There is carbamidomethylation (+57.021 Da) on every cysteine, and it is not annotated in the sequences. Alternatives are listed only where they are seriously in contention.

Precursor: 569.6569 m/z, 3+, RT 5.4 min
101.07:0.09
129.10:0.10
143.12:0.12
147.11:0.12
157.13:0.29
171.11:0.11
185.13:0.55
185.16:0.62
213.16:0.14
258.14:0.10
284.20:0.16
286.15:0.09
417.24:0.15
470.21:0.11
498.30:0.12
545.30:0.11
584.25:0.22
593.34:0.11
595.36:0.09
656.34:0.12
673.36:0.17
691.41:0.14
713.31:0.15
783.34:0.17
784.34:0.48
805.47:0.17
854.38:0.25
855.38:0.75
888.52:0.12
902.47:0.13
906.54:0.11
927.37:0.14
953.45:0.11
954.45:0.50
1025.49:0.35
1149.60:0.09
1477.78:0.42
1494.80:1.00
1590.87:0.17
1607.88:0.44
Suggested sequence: VIERPPLTQQQAAQK (confident)
Modified residues: none
Molecular formula: C74H127N23O23
Calculated monoisotopic mass: 1705.9475 Da
Cleavages seen: 10 of 14
Order taken from the database: E3-R4, P6-L7, A12-Q14
Identified fragments:
101.07:0.09 = immonium Q
129.10:0.10 = y1-H2O
143.12:0.12 = ?
147.11:0.12 = y1
157.13:0.29 = ?
171.11:0.11 = ?
185.13:0.55 = ?
185.16:0.62 = a2
213.16:0.14 = b2
258.14:0.10 = y2-NH3
284.20:0.16 = ?
286.15:0.09 = int(ER)
417.24:0.15 = y4
470.21:0.11 = ?
498.30:0.12 = b4
545.30:0.11 = y5
584.25:0.22 = ?
593.34:0.11 = ?
595.36:0.09 = b5
656.34:0.12 = y6-NH3
673.36:0.17 = y6
691.41:0.14 = ?
713.31:0.15 = ?
783.34:0.17 = ?
784.34:0.48 = ?
805.47:0.17 = ?
854.38:0.25 = ?
855.38:0.75 = ?
888.52:0.12 = b8-H2O
902.47:0.13 = y8
906.54:0.11 = b8
927.37:0.14 = ?
953.45:0.11 = ?
954.45:0.50 = ?
1025.49:0.35 = ?
1149.60:0.09 = ?
1477.78:0.42 = y13-NH3
1494.80:1.00 = y13
1590.87:0.17 = y14-NH3
1607.88:0.44 = y14

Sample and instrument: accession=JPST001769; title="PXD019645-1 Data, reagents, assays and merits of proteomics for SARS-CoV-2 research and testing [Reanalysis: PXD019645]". Cleaved with trypsin. Mass spectrometer: Orbitrap Fusion Lumos.